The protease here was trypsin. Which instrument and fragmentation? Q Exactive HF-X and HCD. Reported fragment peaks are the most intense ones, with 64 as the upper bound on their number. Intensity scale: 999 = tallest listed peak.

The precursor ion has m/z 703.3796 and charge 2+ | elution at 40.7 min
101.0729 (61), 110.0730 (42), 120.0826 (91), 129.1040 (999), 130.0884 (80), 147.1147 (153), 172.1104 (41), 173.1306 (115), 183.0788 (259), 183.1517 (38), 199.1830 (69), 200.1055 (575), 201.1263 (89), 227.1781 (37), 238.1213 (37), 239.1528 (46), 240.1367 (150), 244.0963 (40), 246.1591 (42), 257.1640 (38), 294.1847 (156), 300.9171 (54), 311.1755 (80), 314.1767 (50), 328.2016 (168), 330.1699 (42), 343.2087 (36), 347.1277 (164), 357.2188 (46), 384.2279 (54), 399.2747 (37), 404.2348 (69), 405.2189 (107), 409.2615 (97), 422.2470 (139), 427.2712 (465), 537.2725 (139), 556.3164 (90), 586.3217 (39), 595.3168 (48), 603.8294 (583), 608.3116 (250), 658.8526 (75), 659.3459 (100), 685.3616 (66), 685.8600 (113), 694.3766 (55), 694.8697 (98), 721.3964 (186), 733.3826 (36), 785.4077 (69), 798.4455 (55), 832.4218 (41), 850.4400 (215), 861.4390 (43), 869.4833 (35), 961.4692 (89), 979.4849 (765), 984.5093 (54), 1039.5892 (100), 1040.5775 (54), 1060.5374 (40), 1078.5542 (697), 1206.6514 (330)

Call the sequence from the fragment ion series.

The precursor ion at m/z 703.3796 carries charge 2+, so its neutral mass is 1404.745 Da.

y series, read from the C-terminus, beginning at water plus a proton (19.018):
y1 147.1147: +128.0969 = K
y2 294.1847: +147.0700 = F
y3 422.2470: +128.0623 = Q
y4 537.2725: +115.0255 = D
y5 608.3116: +71.0391 = A
y6 721.3964: +113.0848 = L/I
y7 850.4400: +129.0436 = E
y8 979.4849: +129.0449 = E
y9 1078.5542: +99.0693 = V
y10 1206.6514: +128.0972 = K
Mass difference, last y ion to MH+: 199.10 = a gap that may be A + Q (this step gives no order)

Take a proton (1.007) as the start and read the b series from the N-terminus:
b2 200.1055: +199.0982 = a gap that may be A + Q (this step gives no order)
b3 328.2016: +128.0961 = K
b4 427.2712: +99.0696 = V
b5 556.3164: +129.0452 = E
b6 685.3616: +129.0452 = E
b7 798.4455: +113.0839 = L/I
b8 869.4833: +71.0378 = A
b9 984.5093: +115.0260 = D
Step from the last b ion to MH+ less water: 403.23 = an unassigned stretch

Putting the steps together: (199.0982 Da)KVEELADQFK. This is not a full sequence. L = Leu or Ile.

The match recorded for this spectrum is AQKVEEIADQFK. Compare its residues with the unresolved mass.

199.0982 Da is AQ, whose residues add up to 199.096.
The whole peptide comes to 1404.725 Da, against 1404.745 measured.

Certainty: confident
Fragment annotation: [(101.0729, "imm(Q)"), (120.0826, "imm(F)"), (129.1040, "y1-H2O"), (130.0884, "y1-NH3"), (147.1147, "y1"), (172.1104, "a2"), (183.0788, "b2-NH3"), (200.1055, "b2"), (244.0963, "internal DQ"), (257.1640, "internal QK"), (294.1847, "y2"), (311.1755, "b3-NH3"), (314.1767, "internal EIA"), (328.2016, "b3"), (357.2188, "internal KVE"), (399.2747, "a4"), (404.2348, "y3-H2O"), (405.2189, "y3-NH3"), (409.2615, "b4-H2O"), (422.2470, "y3"), (427.2712, "b4"), (537.2725, "y4"), (556.3164, "b5"), (595.3168, "y10-NH3^2+"), (603.8294, "y10^2+"), (608.3116, "y5"), (658.8526, "y11-H2O^2+"), (659.3459, "y11-NH3^2+"), (685.3616, "b6"), (694.3766, "parent-H2O^2+"), (694.8697, "parent-NH3^2+"), (721.3964, "y6"), (798.4455, "b7"), (850.4400, "y7"), (869.4833, "b8"), (961.4692, "y8-H2O"), (979.4849, "y8"), (984.5093, "b9"), (1060.5374, "y9-H2O"), (1078.5542, "y9"), (1206.6514, "y10")]